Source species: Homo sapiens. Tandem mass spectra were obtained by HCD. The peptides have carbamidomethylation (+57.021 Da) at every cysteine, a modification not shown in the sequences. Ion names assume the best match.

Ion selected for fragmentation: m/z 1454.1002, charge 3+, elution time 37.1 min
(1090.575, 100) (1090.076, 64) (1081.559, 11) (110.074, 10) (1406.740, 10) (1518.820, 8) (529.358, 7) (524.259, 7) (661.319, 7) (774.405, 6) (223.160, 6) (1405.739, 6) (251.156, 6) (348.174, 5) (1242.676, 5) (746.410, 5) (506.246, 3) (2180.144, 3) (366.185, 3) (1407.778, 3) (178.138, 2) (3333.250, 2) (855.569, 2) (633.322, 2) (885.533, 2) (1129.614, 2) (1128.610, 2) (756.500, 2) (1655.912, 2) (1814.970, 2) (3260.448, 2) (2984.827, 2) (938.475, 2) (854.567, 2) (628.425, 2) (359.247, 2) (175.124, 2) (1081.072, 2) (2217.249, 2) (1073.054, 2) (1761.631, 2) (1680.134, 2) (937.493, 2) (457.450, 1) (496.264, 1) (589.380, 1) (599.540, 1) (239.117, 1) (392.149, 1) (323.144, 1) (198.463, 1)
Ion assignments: y6+ = 628.425, y8+ +EQ = 885.533, y10+ +NE = 1128.610, y13+ +LYN = 1518.820, imm. H = 110.074, y10+ isotope = 1129.614
Peptide: [Acetyl]-EVPKSKALEATKLAIEAGFRHIDSAHLYNNEEQVGLAIR
Est. probability: 60%
Other contenders: none in contention
Observed mass: 4359.279 Da